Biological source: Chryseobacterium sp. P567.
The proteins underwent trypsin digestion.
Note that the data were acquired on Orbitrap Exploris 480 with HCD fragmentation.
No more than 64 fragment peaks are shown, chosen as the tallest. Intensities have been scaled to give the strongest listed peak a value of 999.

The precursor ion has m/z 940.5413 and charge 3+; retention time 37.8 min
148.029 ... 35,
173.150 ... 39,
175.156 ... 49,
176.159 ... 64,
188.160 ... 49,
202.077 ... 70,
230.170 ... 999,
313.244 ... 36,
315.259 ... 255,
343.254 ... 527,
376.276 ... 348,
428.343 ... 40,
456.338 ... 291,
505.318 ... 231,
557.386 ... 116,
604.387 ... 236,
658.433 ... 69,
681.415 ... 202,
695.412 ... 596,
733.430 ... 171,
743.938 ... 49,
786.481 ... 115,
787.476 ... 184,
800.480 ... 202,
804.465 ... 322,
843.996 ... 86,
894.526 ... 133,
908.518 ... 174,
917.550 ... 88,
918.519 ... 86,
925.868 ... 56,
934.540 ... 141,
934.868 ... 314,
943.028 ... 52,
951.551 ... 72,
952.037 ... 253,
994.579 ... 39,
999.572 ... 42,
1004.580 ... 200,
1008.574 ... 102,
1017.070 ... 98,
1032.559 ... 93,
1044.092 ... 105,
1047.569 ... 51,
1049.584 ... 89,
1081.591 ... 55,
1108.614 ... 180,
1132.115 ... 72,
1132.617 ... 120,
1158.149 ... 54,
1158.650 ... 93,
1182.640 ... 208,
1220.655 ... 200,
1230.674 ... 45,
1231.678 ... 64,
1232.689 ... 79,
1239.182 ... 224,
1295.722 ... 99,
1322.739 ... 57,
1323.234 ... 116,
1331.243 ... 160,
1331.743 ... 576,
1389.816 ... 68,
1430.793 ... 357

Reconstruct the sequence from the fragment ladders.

In neutral form, the 3+ precursor at m/z 940.5413 has a mass of 2818.602 Da.

Reading the y ions from the C-terminus, with water plus a proton (19.018) as the start:
y1 376.276: +357.258 = K(+229.16)
y2 505.318: +129.042 = E
y3 604.387: +99.069 = V
y4 733.430: +129.043 = E
y5 804.465: +71.035 = A
y6 917.550: +113.085 = L/I
y7 1004.580: +87.030 = S
y9 1220.655: +216.075 = a gap (could be D + T, or E + S, in either order)
y11 1430.793: +210.138 = a gap (could be L/I + P, in either order)
Gap from the last y ion to MH+: 1388.82 = residues left unassigned

We read the b series from the N-terminus, starting from a proton (1.007):
b1 343.254: +342.247 = L/I with the terminal +229.16
b2 456.338: +113.084 = L/I
b3 557.386: +101.048 = T
b4 658.433: +101.047 = T
b5 787.476: +129.043 = E
b6 918.519: +131.043 = M
b7 1032.559: +114.040 = N
b8 1389.816: +357.257 = K(+229.16)

These steps get as far as [TMT6plex]-LLTTEMNK[TMT6plex](210.138 Da)(216.075 Da)SLAEVEK[TMT6plex], leaving the gaps open. L is written for L/I.

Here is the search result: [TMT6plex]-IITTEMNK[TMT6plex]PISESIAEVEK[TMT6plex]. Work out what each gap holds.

Gap 210.138 -> PI (210.137)
Gap 216.075 -> SE (216.075)
Whole peptide: calculated 2818.597 Da, measured 2818.602.

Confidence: 99%
Peak identities: whole tag = 230.17; b8++ = 695.41; b1 = 343.25; y11 = 1430.79; y1 = 376.28; y5 = 804.47; p-NH3+++ = 934.87; b2 = 456.34; a1 = 315.26; b13++ = 952.04; y3 = 604.39; y2 = 505.32; y18++ = 1239.18; y17++ = 1182.64; b10++ = 800.48; y7 = 1004.58; y9 = 1220.66; b5 = 787.48; b16++ = 1108.61; b12++ = 908.52; y4 = 733.43; p-H2O+++ = 934.54; y12++ = 894.53; y16++ iso1 = 1132.62; b3 = 557.39; b15++ = 1044.09; b14++ = 1008.57; y14++ = 1017.07; b7 = 1032.56; b17++ iso1 = 1158.65; y6 = 917.55; b6 = 918.52; b11++ = 844.00; y13++ = 951.55; y16++ = 1132.12; b4 = 658.43; b8 = 1389.82; y15++ = 1081.59; b17++ = 1158.15; b13-H2O++ = 943.03; b9++ = 743.94; y18-NH3++ = 1230.67; b14-H2O++ = 999.57; a2 = 428.34